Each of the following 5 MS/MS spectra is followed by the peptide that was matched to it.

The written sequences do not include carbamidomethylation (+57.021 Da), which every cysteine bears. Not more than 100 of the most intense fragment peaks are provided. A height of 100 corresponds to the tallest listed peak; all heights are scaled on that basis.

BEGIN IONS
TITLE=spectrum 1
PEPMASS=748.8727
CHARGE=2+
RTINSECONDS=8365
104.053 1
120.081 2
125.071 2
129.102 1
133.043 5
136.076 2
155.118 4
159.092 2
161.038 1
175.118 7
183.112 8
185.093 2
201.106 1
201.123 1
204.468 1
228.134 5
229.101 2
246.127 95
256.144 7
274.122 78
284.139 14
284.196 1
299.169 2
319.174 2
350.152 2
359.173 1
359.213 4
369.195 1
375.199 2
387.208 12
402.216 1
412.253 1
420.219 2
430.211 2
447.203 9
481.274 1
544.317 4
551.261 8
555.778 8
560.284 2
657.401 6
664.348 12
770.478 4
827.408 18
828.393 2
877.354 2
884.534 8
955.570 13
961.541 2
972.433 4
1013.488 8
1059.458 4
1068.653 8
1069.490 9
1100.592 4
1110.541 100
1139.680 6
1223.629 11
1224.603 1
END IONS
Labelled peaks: 175.118 (y1 +R), 319.174 (y3 +SG), 420.219 (y4 +T), 551.261 (y5 +M), 664.348 (y6 +I), 827.408 (y7 +Y), 1013.488 (y8 +W), 1110.541 (y9 +P), 555.778 (y9 2+), 1223.629 (y10 +I), 274.122 (b2 +CI), 387.208 (b3 +I), 402.216 (y4-H2O), 369.195 (b3-H2O), 133.043 (a1), 246.127 (a2), 359.213 (a3), 256.144 (PW-CO internal), 284.139 (PW internal), 350.152 (WY internal), 447.203 (PWY internal), 560.284 (IPWY internal), 104.053 (imm(M)), 136.076 (imm(Y)), 159.092 (imm(W))
Proposed peptide: CIIPWYIMTSGR
Confidence in the match: almost certain, 99%
Elemental formula: C68H105N17O17S2
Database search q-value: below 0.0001
Measured neutral mass: 1495.731 Da
Likely co-fragmented peptide: AGVMALANLLQIQR, 2+, precursor 749.43. Ions: 228.134 (b3), 359.173 (b4), 430.211 (b5), 544.317 (y4), 657.401 (y5), 884.534 (y7), 955.570 (y8), 1068.653 (y9)

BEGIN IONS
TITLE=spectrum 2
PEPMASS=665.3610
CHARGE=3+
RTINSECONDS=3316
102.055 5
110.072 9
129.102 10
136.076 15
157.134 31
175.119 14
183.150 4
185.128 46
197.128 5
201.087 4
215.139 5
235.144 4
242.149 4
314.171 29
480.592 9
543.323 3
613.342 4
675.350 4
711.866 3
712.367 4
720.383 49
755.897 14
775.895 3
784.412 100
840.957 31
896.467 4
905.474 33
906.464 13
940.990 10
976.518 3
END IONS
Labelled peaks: 175.119 (y1 +R), 720.383 (y12 2+), 755.897 (y13 2+ +A), 784.412 (y14 2+ +G), 840.957 (y15 2+ +I), 905.474 (y16 2+ +E), 940.990 (y17 2+ +A), 185.128 (b2 +LA), 314.171 (b3 +E), 711.866 (y12-NH3 2+), 775.895 (y14-NH3 2+), 896.467 (y16-H2O 2+), 157.134 (a2), 201.087 (AE internal), 242.149 (IQ internal), 102.055 (imm(E)), 712.367 (y12-NH3 2+ 13C)
Proposed peptide: LAEIGAPIQGNREELVER
Confidence in the match: highly likely, 90%
Elemental formula: C85H144N26O29
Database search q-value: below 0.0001
Measured neutral mass: 1993.061 Da

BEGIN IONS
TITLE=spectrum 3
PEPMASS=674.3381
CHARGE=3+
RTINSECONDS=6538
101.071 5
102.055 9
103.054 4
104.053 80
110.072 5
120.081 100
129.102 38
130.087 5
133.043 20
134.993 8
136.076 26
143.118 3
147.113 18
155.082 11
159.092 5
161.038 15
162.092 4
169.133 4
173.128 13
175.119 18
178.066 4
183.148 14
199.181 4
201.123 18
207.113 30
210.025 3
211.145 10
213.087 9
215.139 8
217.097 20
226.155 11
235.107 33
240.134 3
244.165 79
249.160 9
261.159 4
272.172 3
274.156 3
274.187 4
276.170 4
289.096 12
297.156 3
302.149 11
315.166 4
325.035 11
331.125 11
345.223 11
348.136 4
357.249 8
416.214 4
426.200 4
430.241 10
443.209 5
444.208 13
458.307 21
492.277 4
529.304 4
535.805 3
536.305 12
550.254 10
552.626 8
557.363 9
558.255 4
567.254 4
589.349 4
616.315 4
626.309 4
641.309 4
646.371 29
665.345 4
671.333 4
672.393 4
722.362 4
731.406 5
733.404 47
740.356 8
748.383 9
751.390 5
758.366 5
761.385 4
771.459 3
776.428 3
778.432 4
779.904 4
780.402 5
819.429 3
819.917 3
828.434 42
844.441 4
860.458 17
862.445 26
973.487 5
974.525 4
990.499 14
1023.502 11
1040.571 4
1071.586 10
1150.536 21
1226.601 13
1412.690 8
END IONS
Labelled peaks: 147.113 (y1 +K), 244.165 (y2 +P), 357.249 (y3 +L), 557.363 (y5 +VT), 672.393 (y6 +D), 771.459 (y7 +V), 492.277 (y9 2+ +PD), 1040.571 (y10 +G), 751.390 (y14 2+), 779.904 (y15 2+ +G), 828.434 (y16 2+ +P), 552.626 (y16 3+), 235.107 (b2 +FS), 129.102 (y1-H2O), 130.087 (y1-NH3), 226.155 (y2-H2O), 819.429 (y16-H2O 2+), 819.917 (y16-NH3 2+), 217.097 (b2-H2O), 348.136 (b3-H2O), 207.113 (a2), 297.156 (KGE-H2O internal), 302.149 (PGF internal), 315.166 (KGE internal), 430.241 (PGFK internal), 102.055 (imm(E)), 104.053 (imm(M)), 120.081 (imm(F)), 780.402 (y15 2+ 13C)
Proposed peptide: FSMPGFKGEGPDVDVTLPK
Confidence in the match: almost certain, 99%
Elemental formula: C92H141N21O28S
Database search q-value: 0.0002
Measured neutral mass: 2019.992 Da

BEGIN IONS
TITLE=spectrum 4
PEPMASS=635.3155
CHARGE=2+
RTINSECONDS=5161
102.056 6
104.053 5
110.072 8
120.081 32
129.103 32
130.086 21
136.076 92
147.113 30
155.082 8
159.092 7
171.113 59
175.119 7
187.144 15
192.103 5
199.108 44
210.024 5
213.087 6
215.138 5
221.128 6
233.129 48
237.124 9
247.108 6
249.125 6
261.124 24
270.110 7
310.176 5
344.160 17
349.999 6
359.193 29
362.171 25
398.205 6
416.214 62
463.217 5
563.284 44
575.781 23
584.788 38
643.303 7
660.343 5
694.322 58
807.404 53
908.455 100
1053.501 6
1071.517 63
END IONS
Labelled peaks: 147.113 (y1 +K), 359.193 (y3 +PD), 416.214 (y4 +G), 563.284 (y5 +F), 694.322 (y6 +M), 807.404 (y7 +I), 908.455 (y8 +T), 1071.517 (y9 +Y), 584.788 (y10 2+ +P), 199.108 (b2 +TP), 362.171 (b3 +Y), 463.217 (b4 +T), 129.103 (y1-H2O), 130.086 (y1-NH3), 398.205 (y4-H2O), 1053.501 (y9-H2O), 575.781 (y10-H2O 2+), 344.160 (b3-H2O), 171.113 (a2), 155.082 (GP internal), 187.144 (TI-CO internal), 213.087 (PD internal), 215.138 (TI internal), 233.129 (PY-CO internal), 261.124 (PY internal), 270.110 (GPD internal), 104.053 (imm(M)), 120.081 (imm(F)), 136.076 (imm(Y))
Proposed peptide: TPYTIMFGPDK
Confidence in the match: almost certain, 99%
Elemental formula: C59H88N12O17S
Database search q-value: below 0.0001
Measured neutral mass: 1268.616 Da

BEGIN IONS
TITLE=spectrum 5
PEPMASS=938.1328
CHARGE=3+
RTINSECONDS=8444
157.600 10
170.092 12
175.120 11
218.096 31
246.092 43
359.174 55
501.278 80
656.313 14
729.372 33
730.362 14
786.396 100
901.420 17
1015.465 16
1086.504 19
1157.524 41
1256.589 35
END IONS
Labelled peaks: 175.120 (y1 +R), 501.278 (y4 +PQT), 729.372 (y6 +PM), 901.420 (y8 +DG), 1015.465 (y9 +N), 1086.504 (y10 +A), 1157.524 (y11 +A), 246.092 (b2 +NM), 359.174 (b3 +I), 218.096 (a2)
Proposed peptide: NMITGTAPLDGCILVVAANDGPMPQTR
Confidence in the match: highly likely, 90%
Elemental formula: C118H198N34O39S3
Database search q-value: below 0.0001
Measured neutral mass: 2811.377 Da

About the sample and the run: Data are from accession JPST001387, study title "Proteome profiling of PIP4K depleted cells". The sample is from Homo sapiens. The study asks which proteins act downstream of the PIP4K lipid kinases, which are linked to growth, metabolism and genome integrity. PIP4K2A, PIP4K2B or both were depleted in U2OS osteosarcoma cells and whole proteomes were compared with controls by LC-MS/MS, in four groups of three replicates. The proteins underwent trypsin digestion. The spectra were recorded on Q Exactive.